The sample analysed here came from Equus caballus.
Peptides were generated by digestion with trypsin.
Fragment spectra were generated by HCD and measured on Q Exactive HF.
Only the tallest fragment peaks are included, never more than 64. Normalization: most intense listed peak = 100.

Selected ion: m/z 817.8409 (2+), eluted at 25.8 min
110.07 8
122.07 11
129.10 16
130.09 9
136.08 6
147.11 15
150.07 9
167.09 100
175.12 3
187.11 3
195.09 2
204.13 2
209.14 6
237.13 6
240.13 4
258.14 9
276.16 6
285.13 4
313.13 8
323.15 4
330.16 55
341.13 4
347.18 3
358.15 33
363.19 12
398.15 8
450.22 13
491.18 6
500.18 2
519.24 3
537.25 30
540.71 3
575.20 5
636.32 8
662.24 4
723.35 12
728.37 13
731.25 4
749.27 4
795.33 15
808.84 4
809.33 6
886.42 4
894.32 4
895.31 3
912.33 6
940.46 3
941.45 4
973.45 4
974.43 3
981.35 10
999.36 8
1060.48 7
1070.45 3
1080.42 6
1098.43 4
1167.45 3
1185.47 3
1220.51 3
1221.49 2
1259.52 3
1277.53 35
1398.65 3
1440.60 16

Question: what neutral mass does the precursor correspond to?
A neutral mass of 1633.667 Da follows from (m/z − 1.00728) × 2.

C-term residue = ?
K = lysine.

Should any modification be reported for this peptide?
Yes, it carries carbamidomethylation on H1 and carbamidomethylation on C4.

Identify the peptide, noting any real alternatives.
H[+57.0215]YGC[+57.0215]SSYSVSSSEK (85%)

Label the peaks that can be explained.
147.11 y1, 276.16 y2, 363.19 y3, 450.22 y4, 537.25 y5, 636.32 y6, 723.35 y7, 886.42 y8, 973.45 y9, 1060.48 y10, 1220.51 y11, 1277.53 y12, 1440.60 y13, 358.15 b2, 575.20 b4, 662.24 b5, 749.27 b6, 912.33 b7, 999.36 b8, 500.18 b8 2+, 1098.43 b9, 1185.47 b10, 129.10 y1-H2O, 130.09 y1-NH3, 258.14 y2-H2O, 519.24 y5-H2O, 1259.52 y12-H2O, 731.25 b6-H2O, 894.32 b7-H2O, 981.35 b8-H2O, 491.18 b8-H2O 2+, 1080.42 b9-H2O, 540.71 b9-H2O 2+, 1167.45 b10-H2O, 167.09 a1, 330.16 a2, 808.84 p-H2O 2+, 809.33 p-NH3 2+, 187.11 int SV, 110.07 immonium H, 136.08 immonium Y

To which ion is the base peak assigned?
The ion at m/z 167.09 is a1, corresponding to the first residue (H), charge 1+, minus CO.